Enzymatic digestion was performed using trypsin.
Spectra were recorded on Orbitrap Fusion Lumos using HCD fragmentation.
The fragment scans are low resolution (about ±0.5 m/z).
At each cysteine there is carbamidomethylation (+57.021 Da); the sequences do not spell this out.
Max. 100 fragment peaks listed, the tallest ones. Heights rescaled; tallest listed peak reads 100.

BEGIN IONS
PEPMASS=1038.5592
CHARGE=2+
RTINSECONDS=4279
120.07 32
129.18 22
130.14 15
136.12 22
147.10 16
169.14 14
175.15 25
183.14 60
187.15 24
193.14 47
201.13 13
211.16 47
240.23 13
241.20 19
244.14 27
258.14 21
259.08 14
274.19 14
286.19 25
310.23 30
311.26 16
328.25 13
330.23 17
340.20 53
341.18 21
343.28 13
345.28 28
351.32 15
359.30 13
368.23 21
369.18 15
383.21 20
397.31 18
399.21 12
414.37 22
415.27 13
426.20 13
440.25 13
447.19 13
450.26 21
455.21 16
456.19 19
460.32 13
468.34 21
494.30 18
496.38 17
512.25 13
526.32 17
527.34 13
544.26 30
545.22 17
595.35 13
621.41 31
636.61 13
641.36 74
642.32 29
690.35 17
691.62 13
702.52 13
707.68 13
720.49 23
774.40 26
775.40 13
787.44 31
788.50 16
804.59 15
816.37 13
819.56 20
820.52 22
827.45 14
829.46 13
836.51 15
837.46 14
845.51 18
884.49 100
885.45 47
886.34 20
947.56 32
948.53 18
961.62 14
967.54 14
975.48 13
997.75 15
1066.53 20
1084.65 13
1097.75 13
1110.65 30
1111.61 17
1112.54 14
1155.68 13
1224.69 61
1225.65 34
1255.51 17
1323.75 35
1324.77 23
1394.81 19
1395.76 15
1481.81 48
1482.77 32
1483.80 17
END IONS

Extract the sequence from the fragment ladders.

At charge 2+, a precursor m/z of 1038.5592 gives a neutral mass of 2075.104 Da.

y series from the C-terminal end, starting value H2O + H+ (19.018):
y1 175.15: +156.13 = R
y3 345.28: +170.13 = a mass that would fit A + V, or G + L/I
y5 621.41: +276.13 = a mass that would fit E + F, or E + M(+15.99), or L/I + Y
y6 720.49: +99.08 = V
y7 819.56: +99.07 = V
y8 947.56: +128.00 = K/Q
y9 1110.65: +163.09 = Y
y10 1224.69: +114.04 = N
y11 1323.75: +99.06 = V
y12 1394.81: +71.06 = A
y13 1481.81: +87.00 = S
The last y ion falls 594.30 short of MH+, which corresponds to a gap of unknown composition

b ions: N-terminus first, starting mass one proton (1.007):
b ion 187.15: +186.14 = a mass that would fit W, or A + D, or E + G, or S + V
b ion 286.19: +99.04 = V
b ion 383.21: +97.02 = P
b ion 496.38: +113.17 = L/I
b ion 595.35: +98.97 = V

Sequence with mass gaps: <gap 186.14>VPLVSAVNY(K/Q)VV<gap 276.13><gap 170.13>R. Read L as L or I.

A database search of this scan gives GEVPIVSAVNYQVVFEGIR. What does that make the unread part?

- GE: calculated 186.064, observed 186.14
- FE: calculated 276.111, observed 276.13
- GI: calculated 170.106, observed 170.13
The whole peptide comes to 2075.105 Da, against 2075.104 measured.

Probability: 99%
Labelled peaks:
1224.69,y10
1481.81,y13
1323.75,y11
1225.65,y10 M+1
1482.77,y13 M+1
947.56,y8
120.07,Imm-F
621.41,y5
1110.65,y9
345.28,y3
286.19,b3
175.15,y1
187.15,b2
1324.77,y11 M+1
720.49,y6
136.12,Imm-Y
468.34,a5
258.14,a3
383.21,b4
819.56,y7
1394.81,y12
496.38,b5
1395.76,y12 M+1
169.14,b2-H2O
595.35,b6
328.25,y3-NH3